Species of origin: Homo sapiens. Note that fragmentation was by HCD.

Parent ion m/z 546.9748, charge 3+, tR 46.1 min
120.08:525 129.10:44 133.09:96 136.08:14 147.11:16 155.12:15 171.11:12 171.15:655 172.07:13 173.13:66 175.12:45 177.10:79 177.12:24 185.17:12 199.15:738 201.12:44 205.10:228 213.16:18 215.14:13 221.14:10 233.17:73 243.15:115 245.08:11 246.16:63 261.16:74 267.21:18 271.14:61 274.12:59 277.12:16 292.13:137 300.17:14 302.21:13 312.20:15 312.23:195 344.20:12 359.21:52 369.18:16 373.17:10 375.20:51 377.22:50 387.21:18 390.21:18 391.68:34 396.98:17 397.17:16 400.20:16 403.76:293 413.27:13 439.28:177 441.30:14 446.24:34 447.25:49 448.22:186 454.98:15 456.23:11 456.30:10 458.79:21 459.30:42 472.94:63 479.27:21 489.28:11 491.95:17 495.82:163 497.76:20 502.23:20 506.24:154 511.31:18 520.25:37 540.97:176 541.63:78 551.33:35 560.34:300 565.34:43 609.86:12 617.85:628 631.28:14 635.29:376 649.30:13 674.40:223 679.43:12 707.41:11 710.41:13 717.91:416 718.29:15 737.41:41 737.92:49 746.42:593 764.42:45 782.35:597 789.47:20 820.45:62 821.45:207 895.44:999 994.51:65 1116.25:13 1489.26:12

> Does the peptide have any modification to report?
Negative.

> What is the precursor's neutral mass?
Subtract 1.00728 from the m/z and multiply the result by 3: 1637.903 Da.

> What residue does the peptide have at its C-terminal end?
The residue is arginine (R).

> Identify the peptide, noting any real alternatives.
FGSLDELAPPRPLAR (confidence 99%)

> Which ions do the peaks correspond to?
617.85 y11++, 746.42 y14++, 120.08 imm F, 717.91 y13++, 560.34 y10++, 403.76 y7++, 205.10 b2, 674.40 y12++, 439.28 y8++, 540.97 precursor-H2O+++, 495.82 y9++, 292.13 b3, 177.10 a2, 173.13 int(SL-CO), 246.16 y2, 274.12 b3-H2O, 737.92 y14-H2O++ M+1, 175.12 y1, 201.12 int(SL), 737.41 y14-H2O++, 520.25 b5, 551.33 y10-H2O++, 502.23 b5-H2O, 789.47 y7-NH3, 387.21 b4-H2O, 631.28 b6-H2O, 245.08 int(DE), 456.30 y4, 373.17 int(GSLD)

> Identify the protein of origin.
NUAK family SNF1-like kinase 2 (NUAK2, Q9H093), residues 521 to 535.